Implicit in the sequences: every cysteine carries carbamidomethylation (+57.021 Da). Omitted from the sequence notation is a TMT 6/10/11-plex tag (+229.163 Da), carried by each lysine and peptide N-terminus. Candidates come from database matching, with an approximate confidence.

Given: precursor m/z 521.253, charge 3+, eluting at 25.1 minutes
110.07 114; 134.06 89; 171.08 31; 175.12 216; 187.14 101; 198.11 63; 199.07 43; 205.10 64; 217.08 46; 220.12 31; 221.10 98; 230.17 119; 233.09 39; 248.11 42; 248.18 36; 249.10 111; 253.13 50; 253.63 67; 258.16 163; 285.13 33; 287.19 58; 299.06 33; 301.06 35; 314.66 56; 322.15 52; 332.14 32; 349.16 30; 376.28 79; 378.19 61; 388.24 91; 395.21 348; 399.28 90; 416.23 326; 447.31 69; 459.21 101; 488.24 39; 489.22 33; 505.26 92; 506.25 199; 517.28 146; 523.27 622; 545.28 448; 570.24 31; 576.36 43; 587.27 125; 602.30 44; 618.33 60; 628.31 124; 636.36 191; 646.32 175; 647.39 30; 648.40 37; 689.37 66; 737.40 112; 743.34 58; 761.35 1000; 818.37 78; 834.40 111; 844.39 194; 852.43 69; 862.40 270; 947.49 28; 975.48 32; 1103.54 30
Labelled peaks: 110.07 Imm-H | 175.12 y1 | 199.07 int TD-H2O | 217.08 int TD | 230.17 whole tag | 258.16 y2-CH4SO | 287.19 b1 | 322.15 y2 | 388.24 a2 | 395.21 y3-CH4SO | 416.23 b2 | 459.21 y3 | 517.28 a3 | 523.27 y4-CH4SO | 545.28 b3 | 570.24 y4-NH3 | 587.27 y4 | 618.33 a4 | 628.31 b4-H2O | 636.36 y5-CH4SO | 646.32 b4 | 737.40 y6-CH4SO | 743.34 b5-H2O | 761.35 b5 | 834.40 a6 | 844.39 b6-H2O | 852.43 y7-CH4SO | 862.40 b6 | 947.49 a7 | 975.48 b7 | 1103.54 b8
Possible identities:
#1 GEETDTIQHM[Oxidation]R: very strong
Modifications: oxidation on M10; Chemical formula: C60[13C]4H105N18[15N]O24S; Theoretical neutral mass: 1560.7405 Da; Share of listed intensity explained: 73%; Bond coverage: 10 of 10; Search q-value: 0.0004; From protein: Carnitine O-palmitoyltransferase 1, liver isoform (CPT1A, P50416)

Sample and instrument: Organisms in this study: Homo sapiens and Mus musculus. Enzyme: trypsin. Run on LTQ Orbitrap, fragmented with HCD.